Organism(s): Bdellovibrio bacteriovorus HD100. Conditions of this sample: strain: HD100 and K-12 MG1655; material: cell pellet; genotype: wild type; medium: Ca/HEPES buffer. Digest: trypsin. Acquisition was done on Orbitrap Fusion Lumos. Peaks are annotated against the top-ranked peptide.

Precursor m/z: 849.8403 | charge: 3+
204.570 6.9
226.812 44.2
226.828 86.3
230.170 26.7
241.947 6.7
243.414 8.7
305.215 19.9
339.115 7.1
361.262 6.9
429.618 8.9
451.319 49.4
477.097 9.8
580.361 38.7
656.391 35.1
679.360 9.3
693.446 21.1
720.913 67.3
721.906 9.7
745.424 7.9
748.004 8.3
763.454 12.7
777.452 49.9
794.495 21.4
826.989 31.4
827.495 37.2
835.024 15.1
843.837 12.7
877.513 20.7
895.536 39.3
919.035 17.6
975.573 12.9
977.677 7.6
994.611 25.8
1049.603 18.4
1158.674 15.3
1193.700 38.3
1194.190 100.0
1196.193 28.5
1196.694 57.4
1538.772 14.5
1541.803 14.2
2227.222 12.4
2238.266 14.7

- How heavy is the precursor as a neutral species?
  2546.499 Da, i.e. (m/z − 1.00728) × 3.

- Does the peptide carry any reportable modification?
  Yes. Present: a TMTpro tag on the N-terminus, a TMTpro tag on K7 and a TMTpro tag on K15.

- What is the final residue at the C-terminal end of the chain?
  K (lysine).

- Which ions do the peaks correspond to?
  y1 (451.319), y2 (580.361), y3 (693.446), y4 (794.495), y5 (895.536), y6 (994.611), y9 2+ (835.024), b4 (679.360), b7 2+ (656.391), b8 2+ (720.913), b9 2+ (777.452), b10 2+ (826.989), b11 2+ (877.513), b12-H2O 2+ (919.035), b13-H2O 2+ (975.573), parent-H2O 3+ (843.837), tag ion (305.215), b10 2+ iso1 (827.495)

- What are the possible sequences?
  [+304.2071]-SSAESLK[+304.2071]EIVTTIEK[+304.2071]
Match confidence: 99%

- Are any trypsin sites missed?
  The sequence shows 1: after K7.

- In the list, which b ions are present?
  b4, b7, b8, b9, b10 and b11.

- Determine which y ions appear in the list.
  y1, y2, y3, y4, y5, y6 and y9.